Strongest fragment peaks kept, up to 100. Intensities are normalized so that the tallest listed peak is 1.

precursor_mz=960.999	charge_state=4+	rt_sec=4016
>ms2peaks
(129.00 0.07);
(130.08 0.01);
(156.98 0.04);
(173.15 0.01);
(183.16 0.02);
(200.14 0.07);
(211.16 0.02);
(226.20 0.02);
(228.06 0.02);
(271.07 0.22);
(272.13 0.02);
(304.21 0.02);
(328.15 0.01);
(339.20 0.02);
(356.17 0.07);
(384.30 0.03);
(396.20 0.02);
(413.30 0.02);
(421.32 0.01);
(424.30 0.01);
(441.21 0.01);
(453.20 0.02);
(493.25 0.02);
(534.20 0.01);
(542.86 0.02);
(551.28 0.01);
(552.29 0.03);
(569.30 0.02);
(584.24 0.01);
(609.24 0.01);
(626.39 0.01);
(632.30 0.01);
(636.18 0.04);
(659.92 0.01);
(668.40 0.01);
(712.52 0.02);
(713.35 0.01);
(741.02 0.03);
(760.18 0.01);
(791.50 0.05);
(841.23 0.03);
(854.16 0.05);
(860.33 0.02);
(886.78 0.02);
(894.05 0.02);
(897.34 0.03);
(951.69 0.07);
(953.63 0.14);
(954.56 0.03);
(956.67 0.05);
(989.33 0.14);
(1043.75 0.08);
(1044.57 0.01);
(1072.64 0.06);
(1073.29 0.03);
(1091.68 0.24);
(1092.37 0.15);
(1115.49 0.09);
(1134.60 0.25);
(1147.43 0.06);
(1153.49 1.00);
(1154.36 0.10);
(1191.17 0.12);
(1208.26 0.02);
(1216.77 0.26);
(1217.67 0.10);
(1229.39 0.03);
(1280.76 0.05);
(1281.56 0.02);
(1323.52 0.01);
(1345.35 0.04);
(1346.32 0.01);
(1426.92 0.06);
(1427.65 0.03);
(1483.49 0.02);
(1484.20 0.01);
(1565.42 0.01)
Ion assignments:
ion	m/z
y2 +ER	304.21
y13++	741.02
y14++ +T	791.50
y15++ +V	841.23
y17++ +PQ	953.63
y22++	1216.77
y23++ +K	1280.76
y24++ +E	1345.35
y24+++	897.34
y25++ +Y	1426.92
y25+++	951.69
y26++ +I	1483.49
y27+++ +Y	1043.75
y29+++ +GS	1091.68
y30+++ +A	1115.49
y32+++ +GG	1153.49
y33+++ +I	1191.17
b3 +GVN	271.07
b4 +I	384.30
b7 +GGA	569.30
b7-NH3	552.29
a2	129.00
a4	356.17
b12-H2O or y31+++	1134.60
prec-H2O++++	956.67
Sequences that fit:
#1 GVNIGGAGSYIYEKPQTEAPQVTGPIEVPVVRTEER | 99%
Modified residues: none
Elemental formula: C169H270N46O56
Matched intensity: 67%
Bonds covered: 15 of 35
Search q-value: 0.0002
From protein: Cysteine-rich protein 2 (Crip2, Q9DCT8)
Protein's organism: Mus musculus
Observed mass: 3839.967 Da

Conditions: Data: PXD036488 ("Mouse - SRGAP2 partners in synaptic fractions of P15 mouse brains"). This sample is of Mus musculus origin. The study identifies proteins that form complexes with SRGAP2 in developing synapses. Digestion enzyme: trypsin. These are HCD spectra acquired on Orbitrap Fusion. Fragments were measured at unit resolution, so match them within 0.5 m/z.